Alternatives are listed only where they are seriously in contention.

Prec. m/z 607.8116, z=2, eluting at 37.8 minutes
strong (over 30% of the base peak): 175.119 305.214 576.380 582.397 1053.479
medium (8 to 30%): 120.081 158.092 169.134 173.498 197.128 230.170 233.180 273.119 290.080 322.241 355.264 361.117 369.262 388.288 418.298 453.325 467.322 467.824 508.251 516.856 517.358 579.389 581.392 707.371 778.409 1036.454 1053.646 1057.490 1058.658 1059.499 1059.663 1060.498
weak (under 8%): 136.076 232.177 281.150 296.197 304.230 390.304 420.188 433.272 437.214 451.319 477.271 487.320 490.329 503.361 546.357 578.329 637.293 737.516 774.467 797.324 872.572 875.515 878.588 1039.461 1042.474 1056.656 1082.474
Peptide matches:
1. (+304.21)-LC(+57.02)EAFDR | very high
Modified residues: a TMTpro tag on the N-terminus and carbamidomethylation on C2
Bond coverage: 5 of 6
Protein: 55 kDa erythrocyte membrane protein (Mpp1, Q6F6B2)
Location: 447-453
Organism: Rattus norvegicus
Residues whose order the peaks leave open: F5-D6
Annotated peaks: 175.119 = y1 | 437.214 = y3 | 508.251 = y4 | 637.293 = y5 | 797.324 = y6 | 418.298 = b1 | 578.329 = b2 | 707.371 = b3 | 778.409 = b4 | 158.092 = y1-17 | 273.119 = y2-17 | 420.188 = y3-17 | 390.304 = a1 | 361.117 = int. C(+57.02)EA | 120.081 = imm(F) | 305.214 = tag ion

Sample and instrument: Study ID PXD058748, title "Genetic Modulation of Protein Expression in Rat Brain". Sample from Rattus norvegicus. Sample conditions: material: whole brain. Protein cleavage by trypsin. These are HCD spectra acquired on Orbitrap Fusion.